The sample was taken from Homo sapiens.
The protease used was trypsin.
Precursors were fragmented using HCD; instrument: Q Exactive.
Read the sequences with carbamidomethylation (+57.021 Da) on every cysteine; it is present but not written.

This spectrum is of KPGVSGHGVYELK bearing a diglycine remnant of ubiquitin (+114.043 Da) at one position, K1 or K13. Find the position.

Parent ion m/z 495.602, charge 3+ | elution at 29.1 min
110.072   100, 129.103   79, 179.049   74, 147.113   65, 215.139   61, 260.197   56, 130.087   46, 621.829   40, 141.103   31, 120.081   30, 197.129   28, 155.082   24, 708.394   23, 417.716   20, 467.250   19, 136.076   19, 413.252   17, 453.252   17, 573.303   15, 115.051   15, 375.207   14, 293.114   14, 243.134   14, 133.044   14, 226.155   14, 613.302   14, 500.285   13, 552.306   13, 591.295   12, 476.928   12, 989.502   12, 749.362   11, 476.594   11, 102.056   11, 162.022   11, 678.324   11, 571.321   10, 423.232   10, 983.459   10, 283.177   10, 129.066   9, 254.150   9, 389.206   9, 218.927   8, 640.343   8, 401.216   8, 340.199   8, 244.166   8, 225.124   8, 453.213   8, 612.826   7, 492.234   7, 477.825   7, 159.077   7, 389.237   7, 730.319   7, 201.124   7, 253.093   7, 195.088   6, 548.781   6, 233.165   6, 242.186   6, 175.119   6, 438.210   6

Localized to K1: K[GG]PGVSGHGVYELK. y1 at 147.113, y2 at 260.197 and y12(2+) at 621.829: consistent with K1, not with K13.

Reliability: 0.99
Ions assigned:
110.072	immonium H
129.103	y1-H2O
147.113	y1
215.139	internal EL-CO
260.197	y2
130.087	y1-NH3
621.829	y12(2+)
155.082	internal PG
708.394	y6
417.716	b8(2+)
467.250	b9(2+)
136.076	immonium Y
573.303	y11(2+)
293.114	internal YE
243.134	internal EL
613.302	b11(2+)
552.306	y4
989.502	y9
102.056	immonium E
423.232	y7(2+)
254.150	internal PGV
389.206	b7(2+)
640.343	b6
340.199	b2
225.124	internal EL-H2O
612.826	y12-H2O(2+)
389.237	y3
195.088	internal GH
548.781	b10(2+)
242.186	y2-H2O